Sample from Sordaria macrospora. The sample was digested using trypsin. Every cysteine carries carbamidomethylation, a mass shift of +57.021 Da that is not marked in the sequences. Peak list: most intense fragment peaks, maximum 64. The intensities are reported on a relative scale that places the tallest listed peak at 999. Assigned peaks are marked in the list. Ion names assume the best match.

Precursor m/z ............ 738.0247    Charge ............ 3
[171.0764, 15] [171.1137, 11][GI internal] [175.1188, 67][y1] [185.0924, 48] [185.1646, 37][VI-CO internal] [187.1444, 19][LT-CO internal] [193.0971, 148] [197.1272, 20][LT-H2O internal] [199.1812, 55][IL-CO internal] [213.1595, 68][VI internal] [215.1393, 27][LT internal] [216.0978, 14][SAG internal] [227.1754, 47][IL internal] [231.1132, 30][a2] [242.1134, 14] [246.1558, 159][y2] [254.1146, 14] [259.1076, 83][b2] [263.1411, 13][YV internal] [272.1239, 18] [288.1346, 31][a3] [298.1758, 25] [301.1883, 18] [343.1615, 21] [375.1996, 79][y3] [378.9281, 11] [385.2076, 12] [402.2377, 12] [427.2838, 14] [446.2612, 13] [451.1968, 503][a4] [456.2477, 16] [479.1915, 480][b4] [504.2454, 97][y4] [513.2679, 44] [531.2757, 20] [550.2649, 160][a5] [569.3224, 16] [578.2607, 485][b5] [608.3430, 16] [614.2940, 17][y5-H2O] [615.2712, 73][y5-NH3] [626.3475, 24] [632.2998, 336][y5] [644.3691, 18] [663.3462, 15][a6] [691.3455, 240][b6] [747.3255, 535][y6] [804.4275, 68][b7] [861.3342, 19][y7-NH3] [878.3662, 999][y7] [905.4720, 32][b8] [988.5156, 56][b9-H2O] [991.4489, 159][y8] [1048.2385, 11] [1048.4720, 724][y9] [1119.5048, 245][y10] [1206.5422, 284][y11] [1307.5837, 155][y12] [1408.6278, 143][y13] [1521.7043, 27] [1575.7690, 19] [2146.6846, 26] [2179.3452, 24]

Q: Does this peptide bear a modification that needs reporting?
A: Modified: yes (cyclisation to pyroglutamate on the N-terminus).

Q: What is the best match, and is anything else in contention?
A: {"[-17.0265]-QFGYVILTTSAGIMDQEEAR": "99%"}

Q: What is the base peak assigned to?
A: Ion y7 is the peak at m/z 878.3662: the last 7 residues (MDQEEAR), charge 1+.

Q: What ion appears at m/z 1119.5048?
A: What appears at m/z 1119.5048 is y10, namely the last 10 residues (AGIMDQEEAR), charge 1+.

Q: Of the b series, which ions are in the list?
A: b2, b4, b5, b6, b7 and b8.

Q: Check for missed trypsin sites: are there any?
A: No.